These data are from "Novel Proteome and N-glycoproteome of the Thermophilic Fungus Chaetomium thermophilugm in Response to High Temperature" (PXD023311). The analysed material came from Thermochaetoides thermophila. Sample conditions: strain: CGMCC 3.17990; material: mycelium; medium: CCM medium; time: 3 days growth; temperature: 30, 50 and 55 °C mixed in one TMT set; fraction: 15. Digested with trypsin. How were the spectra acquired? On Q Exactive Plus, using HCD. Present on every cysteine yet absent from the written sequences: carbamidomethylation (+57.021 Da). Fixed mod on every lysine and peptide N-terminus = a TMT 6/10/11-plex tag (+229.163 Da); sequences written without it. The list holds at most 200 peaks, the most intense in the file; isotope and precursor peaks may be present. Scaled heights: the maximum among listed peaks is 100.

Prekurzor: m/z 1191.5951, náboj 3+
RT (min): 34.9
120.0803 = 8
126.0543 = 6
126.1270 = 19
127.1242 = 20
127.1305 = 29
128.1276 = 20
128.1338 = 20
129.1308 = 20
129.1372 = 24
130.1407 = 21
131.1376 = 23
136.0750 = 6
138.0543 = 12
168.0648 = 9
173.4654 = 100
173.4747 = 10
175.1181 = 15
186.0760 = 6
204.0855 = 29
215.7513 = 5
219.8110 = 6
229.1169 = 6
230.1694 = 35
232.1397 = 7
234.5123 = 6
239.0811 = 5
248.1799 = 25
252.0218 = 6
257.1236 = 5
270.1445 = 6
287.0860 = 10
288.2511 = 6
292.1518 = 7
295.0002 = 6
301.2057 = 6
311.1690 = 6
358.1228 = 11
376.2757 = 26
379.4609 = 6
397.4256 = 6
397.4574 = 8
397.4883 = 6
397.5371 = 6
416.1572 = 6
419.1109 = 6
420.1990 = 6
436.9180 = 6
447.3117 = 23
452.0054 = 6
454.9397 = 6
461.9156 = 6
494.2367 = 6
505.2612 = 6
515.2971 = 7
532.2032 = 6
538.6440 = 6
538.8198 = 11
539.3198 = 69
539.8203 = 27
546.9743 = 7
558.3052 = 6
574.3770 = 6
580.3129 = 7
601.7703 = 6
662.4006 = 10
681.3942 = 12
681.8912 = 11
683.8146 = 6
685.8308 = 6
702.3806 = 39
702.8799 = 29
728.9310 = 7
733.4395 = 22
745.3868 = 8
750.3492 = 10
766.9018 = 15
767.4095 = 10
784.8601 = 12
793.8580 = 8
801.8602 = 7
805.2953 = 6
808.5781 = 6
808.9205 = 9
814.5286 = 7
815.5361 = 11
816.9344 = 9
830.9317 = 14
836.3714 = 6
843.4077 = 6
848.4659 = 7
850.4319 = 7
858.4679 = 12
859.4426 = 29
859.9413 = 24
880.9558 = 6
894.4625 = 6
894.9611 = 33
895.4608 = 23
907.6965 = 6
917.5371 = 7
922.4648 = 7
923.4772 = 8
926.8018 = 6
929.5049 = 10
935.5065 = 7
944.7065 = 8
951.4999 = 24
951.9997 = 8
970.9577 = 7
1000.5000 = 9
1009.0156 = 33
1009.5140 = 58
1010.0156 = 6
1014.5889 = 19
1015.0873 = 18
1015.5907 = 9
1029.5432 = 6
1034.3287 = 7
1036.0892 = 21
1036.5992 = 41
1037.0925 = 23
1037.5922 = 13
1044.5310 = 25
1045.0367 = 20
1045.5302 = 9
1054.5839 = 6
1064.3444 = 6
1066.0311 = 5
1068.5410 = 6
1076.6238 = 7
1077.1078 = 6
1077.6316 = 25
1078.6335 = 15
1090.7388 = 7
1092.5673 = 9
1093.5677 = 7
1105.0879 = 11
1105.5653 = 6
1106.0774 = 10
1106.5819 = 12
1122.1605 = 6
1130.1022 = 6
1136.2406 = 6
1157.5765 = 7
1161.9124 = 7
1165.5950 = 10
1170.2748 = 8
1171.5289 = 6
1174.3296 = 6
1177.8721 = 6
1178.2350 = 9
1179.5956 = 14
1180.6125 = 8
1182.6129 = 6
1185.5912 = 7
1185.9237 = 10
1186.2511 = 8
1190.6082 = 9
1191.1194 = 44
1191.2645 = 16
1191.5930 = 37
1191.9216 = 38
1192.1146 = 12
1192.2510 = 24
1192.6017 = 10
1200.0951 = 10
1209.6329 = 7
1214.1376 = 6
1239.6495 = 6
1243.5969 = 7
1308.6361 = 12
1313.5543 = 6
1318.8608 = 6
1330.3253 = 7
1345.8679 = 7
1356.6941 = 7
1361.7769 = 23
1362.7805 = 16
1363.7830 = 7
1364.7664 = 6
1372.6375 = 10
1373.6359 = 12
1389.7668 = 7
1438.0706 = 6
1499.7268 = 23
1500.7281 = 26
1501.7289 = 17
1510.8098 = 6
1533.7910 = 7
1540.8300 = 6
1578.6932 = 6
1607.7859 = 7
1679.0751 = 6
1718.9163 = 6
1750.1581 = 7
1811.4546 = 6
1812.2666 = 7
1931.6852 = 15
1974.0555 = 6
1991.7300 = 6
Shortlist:
1. LKDFDPNDEQGALDAIESYALSIDM[+15.9949]TAR - high, 99%
Mods: oxidation on M25
Monoisotopic mass: 3571.7758 Da
Precursor error: -3.4 ppm
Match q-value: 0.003
Organism: Chaetomium thermophilum
Order not shown by the fragments: L1-D3, F4-D5, P6-D8, S18-A20, L21-D24, M25-A27
Labelled peaks:
Imm-F	120.0803
tag reporter	126.1270
tag reporter	127.1242
tag reporter	127.1305
tag reporter	128.1276
tag reporter	128.1338
tag reporter	129.1308
tag reporter	129.1372
tag reporter	130.1407
tag reporter	131.1376
Imm-Y	136.0750
y1	175.1181
intact tag	230.1694
internal QGA	257.1236
y4	494.2367
b5^2	539.3198
b5^2 M+1	539.8203
b8^2	702.3806
b8^2 M+1	702.8799
y7-64	745.3868
b9^2	766.9018
b9^2 M+1	767.4095
b3	815.5361
b10^2	830.9317
b11-18^2	850.4319
y8-64	858.4679
b11^2	859.4426
b11^2 M+1	859.9413
b12^2	894.9611
b12^2 M+1	895.4608
y8	922.4648
y9-64	929.5049
b13^2	951.4999
b13^2 M+1	951.9997
b14-17^2	1000.5000
b14^2	1009.0156
b14^2 M+1	1009.5140
b14^2 M+2	1010.0156
b15^2	1044.5310
b15^2 M+1	1045.0367
b15^2 M+2	1045.5302
b5	1077.6316
b5 M+1	1078.6335
b16-17^2	1092.5673
b17^2	1165.5950
y11-64	1179.5956
precursor-18^3	1185.5912
precursor-18^3 M+1	1185.9237
precursor-18^3 M+2	1186.2511
precursor^3	1191.5930
precursor^3 M+1	1191.9216
precursor^3 M+2	1192.2510
y11	1243.5969
y12-64	1308.6361
y12	1372.6375
y12 M+1	1373.6359
y15-64	1607.7859